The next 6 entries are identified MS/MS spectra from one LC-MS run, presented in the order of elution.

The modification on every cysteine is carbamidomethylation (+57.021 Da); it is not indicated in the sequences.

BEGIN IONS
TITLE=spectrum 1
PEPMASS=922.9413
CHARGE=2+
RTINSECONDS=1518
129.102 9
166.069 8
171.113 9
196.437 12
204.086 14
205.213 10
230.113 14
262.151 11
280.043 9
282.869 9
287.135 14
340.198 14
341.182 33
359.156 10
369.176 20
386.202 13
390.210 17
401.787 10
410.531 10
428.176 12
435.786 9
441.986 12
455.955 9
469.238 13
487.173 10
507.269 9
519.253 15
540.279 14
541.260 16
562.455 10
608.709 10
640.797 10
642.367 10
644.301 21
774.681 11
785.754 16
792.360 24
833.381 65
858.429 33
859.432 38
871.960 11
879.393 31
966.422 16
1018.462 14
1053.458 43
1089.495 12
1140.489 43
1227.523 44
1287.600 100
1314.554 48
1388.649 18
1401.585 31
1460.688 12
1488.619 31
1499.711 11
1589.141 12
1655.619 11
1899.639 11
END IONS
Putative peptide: QTGVATPTAGQPQCEATK (prob. 90%)
Modifications: only the fixed ones; Molecular formula: C75H125N23O29S; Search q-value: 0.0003; Protein: Rho guanine nucleotide exchange factor (GEF) 16 (ARHGEF16, A0A671TJD4); Protein's organism: Sparus aurata; Residues the ladder does not order: Q1-T2, P7-T8, G10-Q11, P12-K18
Interpreted peaks: y1-H2O at 129.102, b2 at 230.113, b3 at 287.135, b4-NH3 at 369.176, b4 at 386.202, b6-H2O at 540.279, b6-NH3 at 541.260, y12++ at 644.301, y7 at 833.381, y9 at 1018.462, y10 at 1089.495, y12 at 1287.600, y13 at 1388.649
Probable second peptide in the scan: VDGSSSSSSSSSSWEQSR, 2+, precursor 923.89. Ions: y2 at 262.151, b4 at 359.156, y3 at 390.210, y4 at 519.253, y6 at 792.360, y7 at 879.393, y8 at 966.422, y9 at 1053.458, y10 at 1140.489, y11 at 1227.523, y12 at 1314.554, y13 at 1401.585, y14 at 1488.619

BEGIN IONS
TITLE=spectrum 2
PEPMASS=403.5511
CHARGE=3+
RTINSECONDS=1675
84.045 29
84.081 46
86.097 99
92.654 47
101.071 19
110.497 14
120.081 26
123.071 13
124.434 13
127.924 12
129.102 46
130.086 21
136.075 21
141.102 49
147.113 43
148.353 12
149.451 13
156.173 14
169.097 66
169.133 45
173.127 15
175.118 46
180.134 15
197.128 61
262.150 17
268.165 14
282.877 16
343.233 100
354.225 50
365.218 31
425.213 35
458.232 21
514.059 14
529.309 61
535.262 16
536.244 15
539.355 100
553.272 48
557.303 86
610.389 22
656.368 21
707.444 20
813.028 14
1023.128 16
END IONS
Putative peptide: DRVSVVQYSR (prob. 99%)
Modifications: none; Molecular formula: C51H85N17O17; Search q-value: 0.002; Residues the ladder does not order: D1-S4
Interpreted peaks: Imm-Q-NH3 at 84.045, Imm-Q at 101.071, Imm-Y at 136.075, y1 at 175.118, y2 at 262.150, y3 at 425.213, b4 at 458.232, a5 at 529.309, y4-H2O at 535.262, y4-NH3 at 536.244, y4 at 553.272, b5 at 557.303, b6 at 656.368

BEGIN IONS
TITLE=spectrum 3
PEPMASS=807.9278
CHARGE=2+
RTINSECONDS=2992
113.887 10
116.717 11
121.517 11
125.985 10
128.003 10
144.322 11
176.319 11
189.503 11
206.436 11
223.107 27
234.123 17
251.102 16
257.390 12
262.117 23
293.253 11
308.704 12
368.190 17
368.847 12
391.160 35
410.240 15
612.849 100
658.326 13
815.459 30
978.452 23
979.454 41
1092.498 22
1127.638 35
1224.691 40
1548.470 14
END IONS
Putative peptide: NFEPPSKPETLTVR (prob. 90%)
Modifications: none; Molecular formula: C72H115N19O23; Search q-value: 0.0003; Residues the ladder does not order: N1-F2, P5-K7, P8-R14
Interpreted peaks: a2 at 234.123, b2 at 262.117, b3 at 391.160, int. PPSK at 410.240, y11++ at 612.849, y7 at 815.459, y10 at 1127.638, y11 at 1224.691

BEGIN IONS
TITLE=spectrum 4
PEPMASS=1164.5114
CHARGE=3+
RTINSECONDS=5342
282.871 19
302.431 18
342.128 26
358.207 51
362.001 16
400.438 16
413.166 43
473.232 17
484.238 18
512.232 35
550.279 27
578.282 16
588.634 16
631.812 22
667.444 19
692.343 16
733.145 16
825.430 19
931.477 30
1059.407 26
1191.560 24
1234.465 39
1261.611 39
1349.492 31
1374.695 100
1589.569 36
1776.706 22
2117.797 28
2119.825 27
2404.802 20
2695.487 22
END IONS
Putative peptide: MLPHAPGVQMQAIPEDAVQEDSGDEEEDDPNK (prob. 90%)
Modifications: none; Molecular formula: C144H223N39O58S2; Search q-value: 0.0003; Protein: Histone deacetylase 1 (HDAC1, A0A671WHX6); Protein's organism: Sparus aurata; Residues the ladder does not order: M1-A5, P6-Q9, M10-A12, P14-D16, A17-E20, S22-D28, P30-K32
Interpreted peaks: int. PED at 342.128, y3 at 358.207, int. PEDA at 413.166, y4 at 473.232, int. PEDAV at 512.232, b5 at 550.279, b9 at 931.477, y19++ at 1059.407, y11 at 1234.465, b12 at 1261.611, y12 at 1349.492, b13 at 1374.695, y14-NH3 at 1589.569, y16 at 1776.706

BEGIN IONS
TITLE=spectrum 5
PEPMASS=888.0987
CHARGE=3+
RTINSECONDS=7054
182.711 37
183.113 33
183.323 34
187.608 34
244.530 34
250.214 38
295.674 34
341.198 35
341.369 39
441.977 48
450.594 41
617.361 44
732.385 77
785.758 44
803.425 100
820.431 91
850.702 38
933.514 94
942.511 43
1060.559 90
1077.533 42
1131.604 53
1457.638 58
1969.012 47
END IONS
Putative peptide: VIQVHDQIFCCMAGSLADAQAVTK (prob. 90%)
Modifications: only the fixed ones; Molecular formula: C113H184N32O36S3; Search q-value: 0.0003; Protein: proteasome endopeptidase complex (psmb12, A0A671XE38); Protein's organism: Sparus aurata; Residues the ladder does not order: V1-Q7, F9-M12, G14-L16, A19-K24
Interpreted peaks: y6 at 617.361, y7 at 732.385, y8 at 803.425, b7 at 820.431, b8 at 933.514, y11 at 1060.559, y12 at 1131.604

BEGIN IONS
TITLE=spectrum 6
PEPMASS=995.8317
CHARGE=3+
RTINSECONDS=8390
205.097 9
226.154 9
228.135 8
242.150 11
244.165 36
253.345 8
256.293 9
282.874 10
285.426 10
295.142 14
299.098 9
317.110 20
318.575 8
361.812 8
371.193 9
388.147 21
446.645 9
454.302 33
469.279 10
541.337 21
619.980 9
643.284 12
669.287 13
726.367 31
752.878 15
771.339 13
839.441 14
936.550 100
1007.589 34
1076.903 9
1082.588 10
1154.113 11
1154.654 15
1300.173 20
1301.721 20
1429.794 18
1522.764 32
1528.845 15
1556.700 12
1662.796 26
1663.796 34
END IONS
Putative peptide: DSNAGELQVSDGHFVQFFAPANLSPLPK (prob. 90%)
Modifications: none; Molecular formula: C135H201N35O42; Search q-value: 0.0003; Protein: Inter-alpha-trypsin inhibitor heavy chain 2 (ITIH2, A0A671XUQ4); Protein's organism: Sparus aurata; Residues the ladder does not order: D1-N3, G5-F14, P20-L23, P25-L26, P27-K28
Interpreted peaks: y2-H2O at 226.154, int. QV at 228.135, int. LQ at 242.150, y2 at 244.165, int. FF at 295.142, b3-H2O at 299.098, b3 at 317.110, int. ELQ at 371.193, b4 at 388.147, y4 at 454.302, y5 at 541.337, b7-H2O at 669.287, y9 at 936.550, y10 at 1007.589, y11 at 1154.654, y12 at 1301.721, y13 at 1429.794, y14 at 1528.845, b15 at 1556.700

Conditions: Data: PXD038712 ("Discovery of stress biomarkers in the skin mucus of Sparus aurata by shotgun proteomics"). The sample originates from Sparus aurata. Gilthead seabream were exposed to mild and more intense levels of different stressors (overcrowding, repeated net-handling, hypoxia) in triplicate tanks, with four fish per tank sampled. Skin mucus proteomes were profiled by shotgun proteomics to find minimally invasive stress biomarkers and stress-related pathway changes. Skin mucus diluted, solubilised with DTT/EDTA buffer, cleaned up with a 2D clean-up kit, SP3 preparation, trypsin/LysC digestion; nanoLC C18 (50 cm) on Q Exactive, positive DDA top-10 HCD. Sample details: material: skin mucus; treatment: hypoxia. Proteins were proteolysed with trypsin. Analysis was carried out on Q Exactive.